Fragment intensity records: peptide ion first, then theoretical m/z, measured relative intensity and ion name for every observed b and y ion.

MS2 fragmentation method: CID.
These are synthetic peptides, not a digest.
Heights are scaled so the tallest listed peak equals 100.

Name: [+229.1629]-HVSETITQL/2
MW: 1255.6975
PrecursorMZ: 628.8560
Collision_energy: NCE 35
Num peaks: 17
260.1605 5 y2+
341.6897 1 b4++
361.2082 14 y3+
367.2291 6 b1+
392.2136 12 b5++
448.7556 16 b6++
466.2975 5 b2+
474.2922 2 y4+
499.2794 31 b7++
553.3296 5 b3+
563.3087 100 b8++
575.3399 5 y5+
682.3721 6 b4+
783.4199 11 b5+
791.4146 1 y7+
896.5039 44 b6+
997.5516 21 b7+

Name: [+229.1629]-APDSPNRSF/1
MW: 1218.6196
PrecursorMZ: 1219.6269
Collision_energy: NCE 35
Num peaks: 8
513.2870 6 b3+
600.3190 2 b4+
620.3151 5 y5+
707.3471 100 y6+
811.4147 1 b6+
919.4268 3 y8+
967.5159 6 b7+
1054.5479 4 b8+

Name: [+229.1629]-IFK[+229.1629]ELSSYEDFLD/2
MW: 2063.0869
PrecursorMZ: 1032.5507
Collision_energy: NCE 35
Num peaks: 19
588.8733 3 b6++
632.3893 4 b7++
713.9210 5 b8++
778.4423 13 b9++
787.8930 2 y11++
835.9557 100 b10++
847.5806 2 b3+
909.4899 55 b11++
966.0320 32 b12++
975.3942 5 y8+
976.6232 5 b4+
1088.4783 1 y9+
1089.7073 4 b5+
1176.7393 4 b6+
1263.7712 2 b7+
1426.8346 1 b8+
1555.8772 1 b9+
1670.9042 1 b10+
1721.8472 2 y12+

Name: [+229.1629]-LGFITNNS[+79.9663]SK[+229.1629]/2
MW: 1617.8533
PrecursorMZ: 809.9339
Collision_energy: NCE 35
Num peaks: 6
376.2757 3 y1+
463.3078 2 y2+
547.3442 1 b3+
660.4282 1 b4+
761.4759 100 b5+
1243.5922 1 b9+

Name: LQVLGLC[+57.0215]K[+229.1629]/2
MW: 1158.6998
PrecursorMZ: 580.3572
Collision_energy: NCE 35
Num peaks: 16
242.1499 33 b2+
341.2183 44 b3+
353.7096 2 y4++
376.2757 44 y1+
410.2516 5 y5++
454.3024 24 b4+
459.7858 34 y6++
511.3239 14 b5+
523.8151 9 y7++
536.3064 82 y2+
624.4079 31 b6+
649.3904 25 y3+
706.4119 100 y4+
784.4386 19 b7+
819.4960 63 y5+
918.5644 35 y6+

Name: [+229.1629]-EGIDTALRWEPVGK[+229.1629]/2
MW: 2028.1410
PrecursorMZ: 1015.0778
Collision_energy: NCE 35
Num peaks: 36
359.2128 5 b1+
376.2757 8 y1+
416.2343 7 b2+
433.2972 17 y2+
529.3184 7 b3+
532.3656 3 y3+
543.3113 2 b8++
629.4184 71 y4+
642.8849 1 y9++
644.3453 64 b4+
693.4088 100 y10++
700.8722 4 b10++
745.3929 5 b5+
749.3986 2 b11++
750.9222 6 y11++
758.4610 10 y5+
798.9328 6 b12++
807.4643 2 y12++
816.4301 7 b6+
827.4435 6 b13++
835.9750 83 y13++
929.5141 12 b7+
944.5403 19 y6+
1085.6152 11 b8+
1100.6414 7 y7+
1213.7255 5 y8+
1271.6946 6 b9+
1284.7626 7 y9+
1385.8103 62 y10+
1400.7372 57 b10+
1497.7899 1 b11+
1500.8372 9 y11+
1596.8583 10 b12+
1613.9213 2 y12+
1653.8798 7 b13+
1670.9427 10 y13+

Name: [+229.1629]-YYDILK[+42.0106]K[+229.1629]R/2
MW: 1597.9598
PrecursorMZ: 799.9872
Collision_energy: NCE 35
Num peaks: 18
393.2336 13 b1+
408.2869 13 y4++
464.8289 38 y5++
522.3423 3 y6++
532.3768 5 y2+
556.2969 10 b2+
603.8740 7 y7++
671.3238 100 b3+
702.4824 8 y3+
712.9313 19 b7++
784.4079 9 b4+
815.5665 10 y4+
897.4919 8 b5+
928.6505 87 y5+
1043.6775 13 y6+
1067.5974 6 b6+
1206.7407 19 y7+
1424.8553 13 b7+

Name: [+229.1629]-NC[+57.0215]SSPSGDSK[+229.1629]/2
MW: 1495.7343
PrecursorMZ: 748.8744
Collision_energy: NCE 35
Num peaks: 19
344.2131 8 b1+
376.2757 6 y1+
463.3078 100 y2+
504.2438 9 b2+
577.2715 2 y9++
578.3347 2 y3+
591.2758 13 b3+
635.3562 7 y4+
678.3079 39 b4+
722.3882 8 y5+
775.3606 1 b5+
819.4410 41 y6+
862.3926 5 b6+
906.4730 11 y7+
919.4141 3 b7+
993.5050 12 y8+
1034.4410 99 b8+
1121.4730 4 b9+
1153.5356 8 y9+

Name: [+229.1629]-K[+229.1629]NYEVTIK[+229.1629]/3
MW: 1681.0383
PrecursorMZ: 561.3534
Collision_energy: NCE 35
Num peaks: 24
294.2177 3 b1++
345.2416 2 y4++
351.2392 9 b2++
376.2757 33 y1+
409.7629 2 y5++
432.7708 15 b3++
489.3598 22 y2+
491.2946 2 y6++
497.2921 100 b4++
546.8263 65 b5++
548.3160 9 y7++
587.4281 6 b1+
590.4075 38 y3+
597.3502 29 b6++
653.8922 13 b7++
689.4759 25 y4+
701.4710 1 b2+
818.5185 11 y5+
864.5344 1 b3+
981.5818 3 y6+
993.5770 5 b4+
1092.6454 2 b5+
1095.6248 3 y7+
1193.6930 2 b6+

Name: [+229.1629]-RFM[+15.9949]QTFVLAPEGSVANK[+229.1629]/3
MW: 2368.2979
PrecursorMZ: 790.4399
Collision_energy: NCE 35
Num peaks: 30
376.2757 6 y1+
490.3187 13 y2+
515.7902 28 y8++
528.7786 8 b6++
551.3087 8 y9++
561.3558 33 y3+
578.3127 13 b7++
634.8548 50 b8++
657.3849 2 y11++
660.4242 9 y4+
670.3734 100 b9++
718.8997 4 b10++
730.9192 1 y12++
747.4562 7 y5+
781.4430 2 y13++
804.4777 12 y6+
811.9318 5 b12++
855.4478 11 b13++
904.9820 20 b14++
909.4814 2 b5+
933.5203 4 y7+
940.5005 15 b15++
997.5220 5 b16++
1030.5730 52 y8+
1056.5498 1 b6+
1101.6101 7 y9+
1155.6182 3 b7+
1214.6942 3 y10+
1268.7023 5 b8+
1339.7394 17 b9+

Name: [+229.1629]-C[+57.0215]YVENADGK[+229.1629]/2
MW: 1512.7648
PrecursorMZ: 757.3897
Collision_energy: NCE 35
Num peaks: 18
367.2057 2 y5++
376.2757 11 y1+
390.2009 17 b1+
433.2972 96 y2+
481.2612 2 y7++
548.3242 12 y3+
553.2642 22 b2+
619.3613 10 y4+
652.3326 25 b3+
733.4042 29 y5+
781.3752 24 b4+
862.4468 18 y6+
895.4181 12 b5+
961.5152 19 y7+
966.4553 9 b6+
1081.4822 100 b7+
1124.5785 13 y8+
1138.5037 4 b8+

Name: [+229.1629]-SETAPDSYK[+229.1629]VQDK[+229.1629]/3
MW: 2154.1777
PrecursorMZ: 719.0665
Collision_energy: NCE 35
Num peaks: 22
317.2022 4 b1+
359.7185 2 y4++
376.2757 61 y1+
446.2448 15 b2+
491.3027 8 y2+
538.3474 9 y5++
547.2925 14 b3+
618.3297 26 b4+
619.3613 24 y3+
663.3951 100 y7++
768.9191 34 b10++
804.9535 6 y10++
830.4093 71 b6+
832.9484 13 b11++
855.4774 25 y11++
890.4619 58 b12++
917.4413 3 b7+
919.9987 5 y12++
1075.6876 2 y5+
1080.5046 3 b8+
1325.7830 2 y7+
1537.8627 2 y9+